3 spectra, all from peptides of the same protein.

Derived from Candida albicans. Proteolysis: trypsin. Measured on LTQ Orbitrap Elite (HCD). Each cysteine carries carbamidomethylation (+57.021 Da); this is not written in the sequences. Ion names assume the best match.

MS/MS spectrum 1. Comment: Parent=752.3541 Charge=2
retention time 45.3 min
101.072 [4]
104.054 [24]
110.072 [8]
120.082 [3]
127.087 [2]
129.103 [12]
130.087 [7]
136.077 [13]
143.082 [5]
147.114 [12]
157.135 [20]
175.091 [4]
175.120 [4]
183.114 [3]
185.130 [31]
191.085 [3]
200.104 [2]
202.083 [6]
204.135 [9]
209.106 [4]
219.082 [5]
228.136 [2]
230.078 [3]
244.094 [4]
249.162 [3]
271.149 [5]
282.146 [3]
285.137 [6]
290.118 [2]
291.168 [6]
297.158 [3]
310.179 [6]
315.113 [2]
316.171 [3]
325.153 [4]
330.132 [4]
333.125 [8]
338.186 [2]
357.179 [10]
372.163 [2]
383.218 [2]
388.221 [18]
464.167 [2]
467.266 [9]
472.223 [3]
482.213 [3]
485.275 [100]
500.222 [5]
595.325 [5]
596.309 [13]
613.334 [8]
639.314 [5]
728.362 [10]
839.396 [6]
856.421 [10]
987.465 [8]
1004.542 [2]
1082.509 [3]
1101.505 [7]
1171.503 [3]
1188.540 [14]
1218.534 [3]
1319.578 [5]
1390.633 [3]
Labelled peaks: 101.072 [immonium Q], 104.054 [immonium M], 129.103 [y1-H2O], 130.087 [y1-NH3], 147.114 [y1], 157.135 [a2], 185.130 [b2], 191.085 [MS-CO internal], 202.083 [SN internal], 204.135 [y2], 219.082 [MS internal], 244.094 [QD internal], 282.146 [PPS internal], 290.118 [AMS internal], 291.168 [y3], 315.113 [MSN-H2O internal], 316.171 [b3], 333.125 [MSN internal], 388.221 [y4], 464.167 [MSNM internal], 467.266 [y5-H2O], 485.275 [y5], 500.222 [b5-NH3], 595.325 [y6-H2O], 596.309 [y6-NH3], 613.334 [y6], 728.362 [y7], 839.396 [y8-NH3], 856.421 [y8], 987.465 [y9], 1101.505 [y10], 1171.503 [y11-NH3], 1188.540 [y11], 1319.578 [y12]
Best hit: IAMSNMQDQPPSGK, 99%

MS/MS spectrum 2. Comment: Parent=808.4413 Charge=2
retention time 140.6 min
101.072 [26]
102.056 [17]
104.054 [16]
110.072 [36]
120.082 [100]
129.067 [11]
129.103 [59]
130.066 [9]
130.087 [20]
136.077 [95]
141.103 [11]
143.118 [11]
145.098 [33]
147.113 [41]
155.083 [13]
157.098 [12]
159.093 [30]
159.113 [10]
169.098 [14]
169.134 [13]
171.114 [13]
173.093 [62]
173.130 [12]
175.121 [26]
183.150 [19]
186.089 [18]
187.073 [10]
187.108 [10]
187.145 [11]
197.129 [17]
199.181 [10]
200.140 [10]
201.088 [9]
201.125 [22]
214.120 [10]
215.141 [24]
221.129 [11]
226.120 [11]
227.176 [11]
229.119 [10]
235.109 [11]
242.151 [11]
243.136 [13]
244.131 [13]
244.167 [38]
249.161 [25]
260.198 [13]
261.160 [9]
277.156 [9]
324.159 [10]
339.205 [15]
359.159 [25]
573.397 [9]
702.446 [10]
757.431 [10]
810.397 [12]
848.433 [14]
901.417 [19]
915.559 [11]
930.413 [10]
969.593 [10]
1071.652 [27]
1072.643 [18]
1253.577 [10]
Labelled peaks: 102.056 [immonium E], 129.103 [y1-H2O], 130.087 [y1-NH3], 145.098 [a2], 147.113 [y1], 155.083 [b2-H2O], 159.093 [immonium W], 173.093 [b2], 226.120 [b3-H2O], 244.131 [b3], 260.198 [y2], 359.159 [b4], 573.397 [y5], 702.446 [y6], 915.559 [y8], 1071.652 [y10]
Best hit: TAADWGVNVESILIK, 99%

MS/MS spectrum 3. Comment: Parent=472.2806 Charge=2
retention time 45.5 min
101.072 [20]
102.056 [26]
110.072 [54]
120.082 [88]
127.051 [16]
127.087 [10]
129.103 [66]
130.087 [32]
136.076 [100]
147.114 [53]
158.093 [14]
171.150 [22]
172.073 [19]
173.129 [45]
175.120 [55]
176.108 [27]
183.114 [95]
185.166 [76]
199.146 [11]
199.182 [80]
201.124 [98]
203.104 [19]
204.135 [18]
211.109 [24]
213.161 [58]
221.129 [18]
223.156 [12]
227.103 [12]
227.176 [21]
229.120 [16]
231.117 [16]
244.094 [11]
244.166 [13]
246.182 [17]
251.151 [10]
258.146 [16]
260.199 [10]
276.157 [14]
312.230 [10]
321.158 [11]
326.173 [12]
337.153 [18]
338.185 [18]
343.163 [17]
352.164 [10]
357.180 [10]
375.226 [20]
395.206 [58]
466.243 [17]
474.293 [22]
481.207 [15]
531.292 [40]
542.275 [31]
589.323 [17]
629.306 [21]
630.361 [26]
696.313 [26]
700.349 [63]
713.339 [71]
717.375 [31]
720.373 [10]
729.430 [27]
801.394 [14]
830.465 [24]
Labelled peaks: 101.072 [immonium Q], 102.056 [immonium E], 129.103 [y1-H2O], 130.087 [y1-NH3], 147.114 [y1], 199.182 [a2], 227.176 [b2], 258.146 [y2-H2O], 276.157 [y2], 343.163 [QDV internal], 357.180 [LQD internal], 375.226 [y3], 474.293 [y4], 589.323 [y5], 700.349 [y6-NH3], 717.375 [y6], 830.465 [y7]
Best hit: ILQDVVEK, 99%

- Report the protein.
  Band 7 domain-containing protein (SLP3, A0A1D8PTU3).

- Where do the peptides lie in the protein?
  ILQDVVEK (179-186), TAADWGVNVESILIK (201-215), IAMSNMQDQPPSGK (298-311).

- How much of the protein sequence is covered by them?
  Residues covered: 37; residues in the protein: 350; coverage: 11%.